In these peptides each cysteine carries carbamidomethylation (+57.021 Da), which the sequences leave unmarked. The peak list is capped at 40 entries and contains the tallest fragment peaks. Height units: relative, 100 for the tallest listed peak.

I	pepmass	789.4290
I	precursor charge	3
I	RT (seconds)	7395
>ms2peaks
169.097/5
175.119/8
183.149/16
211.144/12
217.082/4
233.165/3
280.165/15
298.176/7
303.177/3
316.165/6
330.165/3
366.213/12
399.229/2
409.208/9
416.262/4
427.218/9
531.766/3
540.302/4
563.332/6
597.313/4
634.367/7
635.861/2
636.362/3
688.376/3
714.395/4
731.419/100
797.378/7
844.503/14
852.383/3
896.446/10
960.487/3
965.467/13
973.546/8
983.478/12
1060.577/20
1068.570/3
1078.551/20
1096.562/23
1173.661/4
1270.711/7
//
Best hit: IGSISSHDVSLPLSELPAFIQR
Probability correct: 0.99
PTMs: none
Calculated monoisotopic mass: 2365.2642 Da
Mass error: +0.4 ppm
Explained intensity: 94%
Protein match: Oxidoreductase, FAD-binding protein (SPO3067, Q5LNY6)
Species: Ruegeria pomeroyi
Neutral mass: 2365.265 Da
Order not shown by the fragments: I1-D8
Fragment annotation: 169.097 -> PA internal, 175.119 -> y1+, 183.149 -> LP-CO internal, 211.144 -> LP internal, 217.082 -> SE internal, 280.165 -> SLP-H2O internal, 298.176 -> SLP internal, 303.177 -> y2+, 316.165 -> PAF internal, 330.165 -> LSE internal, 366.213 -> y6++, 416.262 -> y3+, 427.218 -> PLSE internal, 540.302 -> PLSEL internal, 563.332 -> y4+, 597.313 -> b12++, 634.367 -> y5+, 635.861 -> y11++, 636.362 -> y11++ isotope, 714.395 -> y6-NH3+, 731.419 -> y6+, 797.378 -> b8+, 844.503 -> y7+, 896.446 -> b9+, 965.467 -> b10-H2O+, 973.546 -> y8+, 983.478 -> b10+, 1060.577 -> y9+, 1068.570 -> a11+, 1078.551 -> b11-H2O+, 1096.562 -> b11+, 1173.661 -> y10+, 1270.711 -> y11+

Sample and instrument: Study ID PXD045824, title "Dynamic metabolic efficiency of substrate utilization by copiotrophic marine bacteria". Species in the dataset: Alteromonas macleodii and Ruegeria pomeroyi DSS-3. Sample details: strain: DSS-3; material: cells; medium: acetate. Protein digestion was performed with trypsin. Mass spectrometer used: Orbitrap Fusion.